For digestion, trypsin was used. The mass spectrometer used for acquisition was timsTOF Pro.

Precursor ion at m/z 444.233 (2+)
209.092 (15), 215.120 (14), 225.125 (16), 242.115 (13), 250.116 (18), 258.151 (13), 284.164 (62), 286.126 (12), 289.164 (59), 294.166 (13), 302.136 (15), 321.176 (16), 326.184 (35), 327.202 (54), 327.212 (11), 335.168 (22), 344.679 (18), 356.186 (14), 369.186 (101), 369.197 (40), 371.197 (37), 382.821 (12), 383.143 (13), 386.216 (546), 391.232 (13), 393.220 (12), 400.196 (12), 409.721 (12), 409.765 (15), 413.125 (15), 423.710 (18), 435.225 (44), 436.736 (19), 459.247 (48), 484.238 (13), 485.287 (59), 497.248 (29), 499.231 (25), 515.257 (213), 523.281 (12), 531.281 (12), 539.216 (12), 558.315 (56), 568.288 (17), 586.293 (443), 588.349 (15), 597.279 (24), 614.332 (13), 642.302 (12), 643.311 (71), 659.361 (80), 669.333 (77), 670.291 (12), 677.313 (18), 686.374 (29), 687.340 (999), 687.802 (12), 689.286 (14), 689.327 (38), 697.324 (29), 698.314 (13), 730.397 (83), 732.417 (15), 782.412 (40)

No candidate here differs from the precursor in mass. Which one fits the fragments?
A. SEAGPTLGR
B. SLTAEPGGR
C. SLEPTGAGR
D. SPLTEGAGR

The answer is SLTAEPGGR, option B. The counts of b and y ions that match are 0 for A, 5 for B, 1 for C and 0 for D.

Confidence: very strong, 99%
Explained peaks:
687.340  y(7)
386.216  y(4)
586.293  y(6)
515.257  y(5)
369.186  y(4)-NH3
669.333  y(7)-H2O
284.164  b(3)-H2O
289.164  y(3)
435.225  precursor-H2O^2
782.412  y(8)-H2O
497.248  y(5)-H2O
335.168  y(7)-H2O^2
568.288  y(6)-H2O
302.136  int TAE
484.238  b(5)-H2O
Likely also present: ASATVFHR, 2+, precursor 444.74. Ions: y(3) 459.247, y(4) 558.315, y(5) 659.361, y(6) 730.397